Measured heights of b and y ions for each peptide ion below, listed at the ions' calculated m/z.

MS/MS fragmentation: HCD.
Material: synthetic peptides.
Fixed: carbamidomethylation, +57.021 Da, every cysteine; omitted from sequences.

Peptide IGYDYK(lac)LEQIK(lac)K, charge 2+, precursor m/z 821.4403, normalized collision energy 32
    147.113 [740] <y1>
    171.113 [381] <b2>
    334.176 [272] <b3>
    347.229 [999] <y2>
    449.203 [401] <b4>
    460.313 [337] <y3>
    463.237 [28] <b7(2+)>
    515.811 [39] <y7(2+)>
    588.372 [390] <y4>
    597.342 [195] <y8(2+)>
    612.266 [98] <b5>
    654.856 [35] <y9(2+)>
    717.414 [427] <y5>
    748.388 [14] <b11(2+)>
    812.383 [240] <b6>
    830.498 [997] <y6>
    925.467 [30] <b7>
    1030.614 [712] <y7>
    1054.509 [23] <b8>
    1182.568 [7] <b9>
    1193.678 [313] <y8>
    1295.652 [50] <b10>
    1308.705 [389] <y9>
    1471.768 [29] <y10>
    1528.789 [148] <y11>

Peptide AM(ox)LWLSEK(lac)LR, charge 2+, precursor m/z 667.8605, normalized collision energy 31
    175.119 [499] <y1>
    219.080 [999] <b2>
    288.203 [163] <y2>
    332.164 [450] <b3>
    409.243 [13] <y6(2+)>
    488.319 [94] <y3>
    518.243 [106] <b4>
    617.362 [74] <y4>
    631.327 [66] <b5>
    632.342 [59] <y9(2+)>
    704.394 [568] <y5>
    817.478 [715] <y6>
    1003.557 [697] <y7>
    1116.641 [494] <y8>
    1263.677 [7] <y9>

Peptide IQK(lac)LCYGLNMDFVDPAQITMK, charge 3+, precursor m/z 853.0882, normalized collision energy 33
    147.113 [456] <y1>
    242.150 [225] <b2>
    379.201 [163] <y3>
    394.720 [82] <y7(2+)>
    442.266 [452] <b3>
    492.285 [103] <y4>
    620.344 [131] <y5>
    691.381 [160] <y6>
    788.433 [999] <y7>
    903.460 [587] <y8>
    1002.529 [400] <y9>
    1149.597 [163] <y10>
    1264.624 [193] <y11>

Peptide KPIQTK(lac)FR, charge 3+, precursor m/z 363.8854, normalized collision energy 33
    161.597 [23] <y2(2+)>
    175.119 [666] <y1>
    226.155 [214] <b2>
    261.655 [27] <y3(2+)>
    322.187 [999] <y2>
    339.239 [310] <b3>
    467.298 [24] <b4>
    522.303 [361] <y3>
    568.345 [65] <b5>
    623.351 [263] <y4>
    751.410 [51] <y5>

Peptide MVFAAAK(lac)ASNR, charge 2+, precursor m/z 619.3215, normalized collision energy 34
    175.119 [384] <y1>
    231.116 [521] <b2>
    289.162 [53] <y2>
    324.177 [34] <y5(2+)>
    359.696 [47] <y6(2+)>
    376.194 [142] <y3>
    378.185 [218] <b3>
    395.214 [26] <y7(2+)>
    447.231 [412] <y4>
    449.222 [38] <b4>
    520.259 [45] <b5>
    647.347 [349] <y5>
    718.384 [654] <y6>
    789.421 [789] <y7>
    860.458 [673] <y8>
    862.449 [54] <b8>
    1007.527 [999] <y9>
    1106.595 [69] <y10>

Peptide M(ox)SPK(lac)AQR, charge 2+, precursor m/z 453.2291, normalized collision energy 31
    175.119 [113] <y1>
    235.075 [333] <b2>
    287.669 [1] <y4(2+)>
    303.178 [101] <y2>
    332.127 [15] <b3>
    336.195 [744] <y5(2+)>
    374.215 [306] <y3>
    379.711 [21] <y6(2+)>
    532.244 [11] <b4>
    574.331 [130] <y4>
    603.281 [7] <b5>
    671.383 [999] <y5>
    731.339 [1] <b6>
    758.416 [133] <y6>

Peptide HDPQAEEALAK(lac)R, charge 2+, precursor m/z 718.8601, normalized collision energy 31
    175.119 [214] <y1>
    253.093 [999] <b2>
    375.235 [14] <y2>
    439.686 [2] <b8(2+)>
    446.272 [31] <y3>
    478.204 [21] <b4>
    480.261 [3] <y8(2+)>
    496.228 [3] <b9(2+)>
    549.242 [16] <b5>
    559.356 [44] <y4>
    592.817 [128] <y10(2+)>
    630.393 [40] <y5>
    650.331 [25] <y11(2+)>
    678.284 [6] <b6>
    759.436 [30] <y6>
    807.327 [13] <b7>
    888.479 [62] <y7>
    959.516 [85] <y8>
    1062.485 [15] <b10>
    1087.574 [15] <y9>
    1184.627 [708] <y10>
    1262.601 [10] <b11>
    1299.654 [61] <y11>

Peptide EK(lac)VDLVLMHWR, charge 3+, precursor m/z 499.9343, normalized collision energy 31
    175.119 [435] <y1>
    249.632 [314] <y3(2+)>
    315.152 [180] <y4(2+)>
    330.166 [479] <b2>
    361.198 [364] <y2>
    371.694 [419] <y5(2+)>
    421.229 [227] <y6(2+)>
    429.234 [88] <b3>
    477.771 [142] <y7(2+)>
    498.257 [687] <y3>
    535.284 [457] <y8(2+)>
    544.261 [70] <b4>
    569.302 [9] <b9(2+)>
    584.818 [371] <y9(2+)>
    629.298 [854] <y4>
    657.345 [113] <b5>
    684.876 [16] <y10(2+)>
    742.382 [999] <y5>
    756.414 [80] <b6>
    841.450 [276] <y6>
    954.534 [26] <y7>
    1069.561 [49] <y8>

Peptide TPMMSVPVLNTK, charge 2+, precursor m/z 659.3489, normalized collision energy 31
    147.113 [236] <y1>
    199.108 [347] <b2>
    248.160 [136] <y2>
    330.148 [344] <b3>
    362.203 [227] <y3>
    461.189 [159] <b4>
    475.287 [181] <y4>
    548.221 [60] <b5>
    560.299 [42] <y10(2+)>
    608.825 [71] <y11(2+)>
    647.289 [134] <b6>
    671.409 [999] <y6>
    744.342 [49] <b7>
    770.477 [189] <y7>
    857.509 [452] <y8>
    956.494 [15] <b9>
    988.550 [338] <y9>
    1070.537 [6] <b10>
    1119.590 [222] <y10>
    1216.643 [12] <y11>

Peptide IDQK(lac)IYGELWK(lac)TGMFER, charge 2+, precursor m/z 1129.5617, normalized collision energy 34
    175.119 [560] <y1>
    229.118 [123] <b2>
    357.177 [269] <b3>
    451.230 [86] <y3>
    557.293 [591] <b4>
    639.292 [194] <y5>
    670.377 [105] <b5>
    740.340 [281] <y6>
    940.456 [355] <y7>
    1126.535 [419] <y8>
    1239.619 [245] <y9>
    1368.662 [126] <y10>
    1425.683 [665] <y11>
    1588.746 [999] <y12>
    1701.830 [381] <y13>

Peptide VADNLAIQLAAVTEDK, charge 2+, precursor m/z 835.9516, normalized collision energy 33
    147.113 [94] <y1>
    171.113 [298] <b2>
    262.140 [359] <y2>
    286.140 [211] <b3>
    391.182 [134] <y3>
    400.183 [256] <b4>
    492.230 [914] <y4>
    513.267 [296] <b5>
    584.304 [182] <b6>
    591.298 [403] <y5>
    662.336 [541] <y6>
    697.388 [35] <b7>
    733.373 [604] <y7>
    786.417 [8] <y15(2+)>
    825.446 [38] <b8>
    846.457 [516] <y8>
    938.531 [30] <b9>
    974.515 [664] <y9>
    1009.568 [23] <b10>
    1087.599 [864] <y10>
    1158.636 [999] <y11>
    1271.721 [136] <y12>
    1385.763 [51] <y13>
    1500.790 [60] <y14>
    1571.828 [15] <y15>

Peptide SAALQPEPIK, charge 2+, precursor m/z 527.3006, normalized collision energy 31
    147.113 [412] <y1>
    159.076 [917] <b2>
    230.114 [939] <b3>
    260.197 [17] <y2>
    292.176 [6] <y5(2+)>
    343.198 [278] <b4>
    357.250 [647] <y3>
    412.747 [6] <y7(2+)>
    486.292 [63] <y4>
    583.345 [999] <y5>
    697.352 [24] <b7>
    711.404 [188] <y6>
    824.488 [247] <y7>
    895.525 [329] <y8>

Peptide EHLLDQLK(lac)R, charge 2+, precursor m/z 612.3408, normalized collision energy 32
    175.119 [629] <y1>
    247.142 [74] <b4(2+)>
    267.109 [999] <b2>
    308.692 [15] <y4(2+)>
    375.235 [147] <y2>
    380.193 [656] <b3>
    425.227 [31] <b7(2+)>
    479.290 [5] <y7(2+)>
    488.319 [31] <y3>
    493.277 [37] <b4>
    547.819 [154] <y8(2+)>
    608.304 [39] <b5>
    616.378 [391] <y4>
    731.405 [524] <y5>
    736.362 [25] <b6>
    844.489 [972] <y6>
    957.573 [883] <y7>
    1049.563 [61] <b8>

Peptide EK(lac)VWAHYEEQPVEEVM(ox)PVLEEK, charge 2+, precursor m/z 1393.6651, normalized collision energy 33
    276.155 [174] <y2>
    330.166 [283] <b2>
    405.198 [269] <y3>
    429.234 [356] <b3>
    518.282 [469] <y4>
    714.403 [999] <y6>
    823.410 [352] <b6>
    986.473 [163] <b7>
    1372.617 [467] <b10>